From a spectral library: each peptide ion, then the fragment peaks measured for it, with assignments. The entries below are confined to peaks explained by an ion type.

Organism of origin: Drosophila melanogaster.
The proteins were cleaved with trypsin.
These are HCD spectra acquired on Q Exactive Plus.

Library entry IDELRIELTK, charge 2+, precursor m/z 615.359
```
> 86.097	100 = L/I immonium
> 88.040	14 = D immonium
> 102.055	10 = E immonium
> 129.103	42 = y1-H2O
> 130.086	19 = y1-NH3
> 147.113	41 = y1
> 201.124	10 = a2
> 229.119	8 = b2
> 248.161	20 = y2
> 436.783	9 = y7^2
> 501.304	26 = y8^2
> 558.817	8 = y9^2
> 606.355	10 = parent-H2O^2
> 869.475	21 = b7
> 982.558	18 = b8
> 1083.607	13 = b9
```
ID confidence: 99%

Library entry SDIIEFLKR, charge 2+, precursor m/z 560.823
```
> 84.045	6 = E-H2O immonium
> 84.081	6 = K-NH3 immonium
> 86.097	100 = L/I immonium
> 120.081	25 = F immonium
> 175.119	17 = y1
> 201.123	4 = internal-DI-CO
> 203.066	7 = b2
> 229.118	3 = internal-DI
> 249.124	6 = internal-EF-CO
> 277.118	4 = internal-EF
> 288.155	4 = a3
> 316.150	17 = b3
> 403.249	5 = y6^2
> 416.298	3 = y3
> 459.792	13 = y7^2
> 563.367	13 = y4
> 692.409	33 = y5
> 805.493	22 = y6
> 918.576	5 = y7
```
ID confidence: 99%

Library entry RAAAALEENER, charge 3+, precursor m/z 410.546
```
> 86.097	100 = L/I immonium
> 102.055	26 = E immonium
> 112.087	5 = R-NH3 immonium
> 175.119	21 = y1
> 370.219	14 = b4
> 413.262	14 = a5
> 418.205	17 = y3
> 441.257	73 = b5
> 526.346	11 = a6
> 547.248	35 = y4
> 554.342	23 = b6
> 658.279	12 = y5-H2O
> 676.290	40 = y5
> 683.384	10 = b7
```
ID confidence: 99%

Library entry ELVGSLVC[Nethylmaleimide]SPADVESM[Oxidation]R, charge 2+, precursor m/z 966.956
```
> 175.119	18 = y1
> 215.139	30 = a2
> 243.134	44 = b2
> 324.192	13 = b3-H2O
> 357.212	15 = internal-LVGS
> 381.214	11 = b4-H2O
> 409.187	9 = y3
> 468.246	24 = b5-H2O
> 486.257	12 = b5
> 581.330	25 = b6-H2O
> 599.340	18 = b6
> 637.298	17 = y5
> 680.397	10 = b7-H2O
> 698.408	10 = b7
> 752.324	10 = y6
> 856.416	23 = y8-CH4SO
> 920.414	59 = y8
> 943.447	21 = y9-CH4SO
> 1007.445	39 = y9
> 1171.503	43 = y10-CH4SO
> 1235.504	100 = y10
> 1270.575	31 = y11-CH4SO
> 1334.572	64 = y11
> 1447.657	18 = y12
> 1527.716	9 = y14-CH4SO
> 1534.684	9 = y13
> 1591.710	24 = y14
```
ID confidence: 99%

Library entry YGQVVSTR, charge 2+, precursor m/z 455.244
```
> 72.082	31 = V immonium
> 74.061	8 = T immonium
> 84.045	14 = Q-NH3 immonium
> 101.072	44 = Q immonium
> 136.076	100 = Y immonium
> 158.093	6 = y1-NH3
> 175.119	19 = y1
> 193.098	7 = a2
> 199.144	12 = internal-VV
> 221.092	18 = b2
> 336.195	23 = y6-H2O^2
> 349.151	16 = b3
> 363.198	24 = y3
> 462.267	38 = y4
> 561.335	43 = y5
> 689.395	14 = y6
> 729.388	8 = y7-NH3
> 746.415	24 = y7
```
ID confidence: 99%

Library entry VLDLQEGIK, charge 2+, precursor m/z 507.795
```
> 72.082	49 = V immonium
> 84.045	11 = E-H2O immonium
> 84.081	21 = K-NH3 immonium
> 86.097	100 = L/I immonium
> 88.040	4 = D immonium
> 101.071	8 = Q immonium
> 102.055	5 = E immonium
> 129.103	23 = y1-H2O
> 130.087	9 = y1-NH3
> 143.118	24 = internal-GI-CO
> 147.113	14 = y1
> 171.113	14 = internal-GI
> 185.165	30 = a2
> 213.160	15 = b2
> 317.219	4 = y3
> 687.407	6 = y6
> 802.430	30 = y7
> 915.517	7 = y8
```
ID confidence: 99%